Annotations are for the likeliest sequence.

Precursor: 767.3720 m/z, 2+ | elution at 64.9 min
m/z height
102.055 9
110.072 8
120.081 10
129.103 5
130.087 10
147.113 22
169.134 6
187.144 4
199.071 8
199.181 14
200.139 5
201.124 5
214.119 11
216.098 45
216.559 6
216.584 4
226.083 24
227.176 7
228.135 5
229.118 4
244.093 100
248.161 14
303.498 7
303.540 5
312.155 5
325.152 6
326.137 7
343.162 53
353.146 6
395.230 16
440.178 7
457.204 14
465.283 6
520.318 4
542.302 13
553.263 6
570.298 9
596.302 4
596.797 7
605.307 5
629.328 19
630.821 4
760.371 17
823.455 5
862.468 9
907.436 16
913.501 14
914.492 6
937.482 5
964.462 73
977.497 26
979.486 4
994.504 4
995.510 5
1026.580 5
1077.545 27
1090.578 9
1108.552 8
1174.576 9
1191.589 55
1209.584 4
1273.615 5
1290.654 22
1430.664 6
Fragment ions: 147.113 -> y1, 248.161 -> y2, 395.230 -> y3, 542.302 -> y4, 629.328 -> y5, 760.371 -> y6, 907.436 -> y7, 964.462 -> y8, 1077.545 -> y9, 1191.589 -> y10, 596.302 -> y10(2+), 1290.654 -> y11, 244.093 -> b2, 343.162 -> b3, 457.204 -> b4, 129.103 -> y1-H2O, 130.087 -> y1-NH3, 226.083 -> b2-H2O, 325.152 -> b3-H2O, 326.137 -> b3-NH3, 440.178 -> b4-NH3, 553.263 -> b5-NH3, 216.098 -> a2, 200.139 -> NL-CO internal, 201.124 -> EV-CO internal, 214.119 -> VN internal, 228.135 -> NL internal, 229.118 -> EV internal, 102.055 -> imm. E, 120.081 -> imm. F
Ranked matches: {"NEVNLGFMSFFTK": "90%"}
PTMs: none
Monoisotopic mass: 1532.7334 Da
Matched intensity: 72%
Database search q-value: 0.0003
Protein match: Dihydrolipoyllysine-residue succinyltransferase component of 2-oxoglutarate dehydrogenase complex (odhB, A0ABT6TBZ3)
Protein positions: 241-253
Order not shown by the fragments: N1-E2
Probable co-eluting peptide: IITHPNFNGNTLDNDIM[Oxidation]LIK (3+, m/z 767.07): 227.176 -> b2, 465.283 -> b4, 520.318 -> y4, 862.468 -> y7, 977.497 -> y8, 1090.578 -> y9, 1108.552 -> b10

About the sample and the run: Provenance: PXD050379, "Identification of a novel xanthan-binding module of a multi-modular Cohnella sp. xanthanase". Species sampled: Cohnella sp. A xanthan-degrading Cohnella sp. isolate from spoiled food thickener was grown on LB, glucose mineral medium or xanthan mineral medium. Culture supernatant secretomes (three biological replicates per medium) were compared by label-free proteomics to find xanthan-induced enzymes, leading to the xanthanase CspXan9 and its novel CBM66 xanthan-binding module. Experimental condition: strain: 56 VKM B-36720; genome: JAZDQE000000000; material: culture supernatant (secretome); extract: in-gel tryptic digest. Proteins were subjected to digestion with trypsin. Acquired on Q Exactive HF with HCD.